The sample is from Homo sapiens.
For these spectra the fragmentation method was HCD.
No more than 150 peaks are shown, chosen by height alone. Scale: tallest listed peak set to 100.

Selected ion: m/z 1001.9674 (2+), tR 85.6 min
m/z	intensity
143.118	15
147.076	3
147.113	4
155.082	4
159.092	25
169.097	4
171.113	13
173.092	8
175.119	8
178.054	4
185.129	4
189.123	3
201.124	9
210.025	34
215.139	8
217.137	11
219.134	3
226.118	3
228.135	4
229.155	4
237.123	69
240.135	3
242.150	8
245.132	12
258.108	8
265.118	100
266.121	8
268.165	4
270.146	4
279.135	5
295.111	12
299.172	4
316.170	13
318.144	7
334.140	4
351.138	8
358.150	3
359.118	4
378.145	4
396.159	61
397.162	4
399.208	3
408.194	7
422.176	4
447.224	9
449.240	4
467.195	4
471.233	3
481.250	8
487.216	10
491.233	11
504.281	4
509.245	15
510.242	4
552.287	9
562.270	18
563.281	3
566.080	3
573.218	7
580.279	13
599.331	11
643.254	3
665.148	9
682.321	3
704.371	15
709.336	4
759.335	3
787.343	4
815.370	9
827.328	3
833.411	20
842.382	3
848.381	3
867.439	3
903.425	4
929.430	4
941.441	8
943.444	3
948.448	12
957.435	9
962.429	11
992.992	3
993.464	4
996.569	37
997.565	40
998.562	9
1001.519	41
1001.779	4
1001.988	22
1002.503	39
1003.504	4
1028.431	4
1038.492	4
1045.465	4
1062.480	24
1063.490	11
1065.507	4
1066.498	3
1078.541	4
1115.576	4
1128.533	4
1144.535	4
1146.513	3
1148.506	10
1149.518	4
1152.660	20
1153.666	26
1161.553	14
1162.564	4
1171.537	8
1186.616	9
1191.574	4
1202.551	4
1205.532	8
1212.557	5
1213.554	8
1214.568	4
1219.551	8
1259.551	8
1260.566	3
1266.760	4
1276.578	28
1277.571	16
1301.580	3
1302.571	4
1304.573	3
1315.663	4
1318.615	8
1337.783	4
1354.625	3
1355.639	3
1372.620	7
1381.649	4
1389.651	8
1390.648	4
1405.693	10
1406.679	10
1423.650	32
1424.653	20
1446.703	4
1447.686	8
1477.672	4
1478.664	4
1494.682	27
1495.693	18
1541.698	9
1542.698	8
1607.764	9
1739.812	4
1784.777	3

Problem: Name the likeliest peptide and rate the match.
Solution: {"TYMLAFDVNDEKNWGLS": "99%"}

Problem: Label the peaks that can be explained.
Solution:
219.134,y2
704.371,y6
833.411,y7
948.448,y8
1062.480,y9
1161.553,y10
1276.578,y11
1423.650,y12
1494.682,y13
1607.764,y14
265.118,b2
396.159,b3
509.245,b4
580.279,b5
842.382,b7
941.441,b8
1541.698,b13
1784.777,b15
201.124,y2-H2O
1045.465,y9-NH3
1144.535,y10-NH3
1259.551,y11-NH3
1477.672,y13-NH3
378.145,b3-H2O
491.233,b4-H2O
562.270,b5-H2O
709.336,b6-H2O
237.123,a2
481.250,a4
552.287,a5
143.118,internal-GL-CO
171.113,internal-GL
185.129,internal-LA
217.137,internal-ML-CO
245.132,internal-ML
295.111,internal-YM
316.170,internal-MLA
334.140,internal-AFD
358.150,internal-NWG
359.118,internal-NDE
408.194,internal-YML
447.224,internal-LAFD
471.233,internal-NWGL
487.216,internal-NDEK
159.092,imm(W)
266.121,b2 iso1
397.162,b3 iso1
1063.490,y9 iso1
1162.564,y10 iso1
1260.566,y11-NH3 iso1
1277.571,y11 iso1
1424.653,y12 iso1
1478.664,y13-NH3 iso1
1495.693,y13 iso1
1542.698,b13 iso1

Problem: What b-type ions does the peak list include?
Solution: b2, b3, b4, b5, b7, b8, b13 and b15.

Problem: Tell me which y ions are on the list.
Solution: y2, y6, y7, y8, y9, y10, y11, y12, y13 and y14.